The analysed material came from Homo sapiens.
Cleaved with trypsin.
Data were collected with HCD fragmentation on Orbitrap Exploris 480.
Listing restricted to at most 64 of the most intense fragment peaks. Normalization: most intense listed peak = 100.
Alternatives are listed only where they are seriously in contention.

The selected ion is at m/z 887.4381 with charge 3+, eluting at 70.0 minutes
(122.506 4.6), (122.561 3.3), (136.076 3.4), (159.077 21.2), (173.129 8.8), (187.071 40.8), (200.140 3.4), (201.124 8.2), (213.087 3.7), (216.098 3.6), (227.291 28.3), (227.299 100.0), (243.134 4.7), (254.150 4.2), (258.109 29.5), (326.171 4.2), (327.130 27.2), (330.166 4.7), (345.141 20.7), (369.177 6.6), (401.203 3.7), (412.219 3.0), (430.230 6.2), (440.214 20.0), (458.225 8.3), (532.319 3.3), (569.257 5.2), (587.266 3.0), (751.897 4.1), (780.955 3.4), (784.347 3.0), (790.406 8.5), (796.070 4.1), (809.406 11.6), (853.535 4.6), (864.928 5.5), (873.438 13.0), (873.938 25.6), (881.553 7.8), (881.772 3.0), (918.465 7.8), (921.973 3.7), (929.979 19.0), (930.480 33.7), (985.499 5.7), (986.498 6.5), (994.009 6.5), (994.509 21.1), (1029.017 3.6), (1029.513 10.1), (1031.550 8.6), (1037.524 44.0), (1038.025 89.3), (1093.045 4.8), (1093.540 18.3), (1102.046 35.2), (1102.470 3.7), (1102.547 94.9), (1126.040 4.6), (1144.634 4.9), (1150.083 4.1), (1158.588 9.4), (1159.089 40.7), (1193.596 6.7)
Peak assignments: 1038.03 y17^2+ isotope, 1037.52 y17^2+, 187.07 b2, 1102.05 y18^2+, 930.48 y15^2+ isotope, 258.11 b3, 327.13 b4-18, 873.94 y14^2+ isotope, 159.08 a2, 345.14 b4, 440.21 b5-18, 929.98 y15^2+, 1093.54 y18-17^2+, 873.44 y14^2+, 809.41 y13^2+, 1158.59 y19^2+, 173.13 internal-SL-28, 1031.55 y8, 790.41 y6, 458.23 b5, 201.12 internal-SL, 918.47 y7, 1193.60 y20-17^2+, 994.01 y16^2+, 430.23 a5, 985.50 y16-17^2+, 864.93 y14-17^2+, 569.26 b6-18, 1144.63 y9, 1093.05 y18-18^2+, 330.17 internal-SLE, 243.13 internal-LE, 1150.08 y19-17^2+, 751.90 y12^2+, 401.20 internal-ASLE, 216.10 internal-SQ, 1029.02 y17-17^2+, 532.32 y4, 587.27 b6, 784.35 b8-18, 881.77 prec-17^3+
Best hit: DAASLESQLQDTQELLQEETRQK
Match probability: 0.99
PTMs: none | Formula: C109H182N32O45 | Monoisotopic mass: 2659.2937 Da | Precursor mass error: -0.5 ppm | Share of listed intensity explained: 62% | Backbone bonds with an ion: 15 of 22 | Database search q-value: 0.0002 | Taxon: Homo sapiens | Observed mass: 2659.292 Da